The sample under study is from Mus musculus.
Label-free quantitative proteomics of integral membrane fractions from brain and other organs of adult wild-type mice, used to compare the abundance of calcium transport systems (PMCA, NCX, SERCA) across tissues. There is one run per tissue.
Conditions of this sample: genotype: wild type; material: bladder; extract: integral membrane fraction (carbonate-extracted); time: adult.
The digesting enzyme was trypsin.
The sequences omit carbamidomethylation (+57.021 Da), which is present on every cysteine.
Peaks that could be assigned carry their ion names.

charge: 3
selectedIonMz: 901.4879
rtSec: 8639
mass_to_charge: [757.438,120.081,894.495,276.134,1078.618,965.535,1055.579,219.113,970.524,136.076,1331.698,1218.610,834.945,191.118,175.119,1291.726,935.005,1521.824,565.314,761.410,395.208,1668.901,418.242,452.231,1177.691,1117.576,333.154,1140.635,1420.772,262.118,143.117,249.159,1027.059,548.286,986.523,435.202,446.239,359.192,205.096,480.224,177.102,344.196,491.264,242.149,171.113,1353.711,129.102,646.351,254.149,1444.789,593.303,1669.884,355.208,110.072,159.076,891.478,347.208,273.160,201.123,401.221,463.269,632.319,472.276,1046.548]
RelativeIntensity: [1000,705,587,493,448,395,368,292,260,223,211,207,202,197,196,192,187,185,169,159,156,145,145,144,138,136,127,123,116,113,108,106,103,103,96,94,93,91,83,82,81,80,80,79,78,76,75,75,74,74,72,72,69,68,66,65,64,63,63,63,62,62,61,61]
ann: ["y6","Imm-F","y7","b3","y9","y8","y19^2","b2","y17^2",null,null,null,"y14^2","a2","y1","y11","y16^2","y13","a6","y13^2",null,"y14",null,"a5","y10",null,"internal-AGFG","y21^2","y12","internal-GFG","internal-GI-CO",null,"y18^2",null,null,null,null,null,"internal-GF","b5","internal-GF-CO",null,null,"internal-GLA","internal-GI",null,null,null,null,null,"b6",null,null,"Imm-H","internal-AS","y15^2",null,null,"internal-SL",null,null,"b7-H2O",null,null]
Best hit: FAGFGIGLASLFTENVLAHPCIVLR - very strong, 99%
PTMs: only the fixed ones; Formula: C126H196N32O32S; Precursor error: +0.2 ppm; Share of listed intensity explained: 75%; Source protein: Mitochondrial outer membrane protein SLC25A46 (Slc25a46, Q9CQS4); Protein positions: 100-124; Species: Mus musculus; Observed mass: 2701.442 Da; Order taken from the database: F1-A2, P20-L24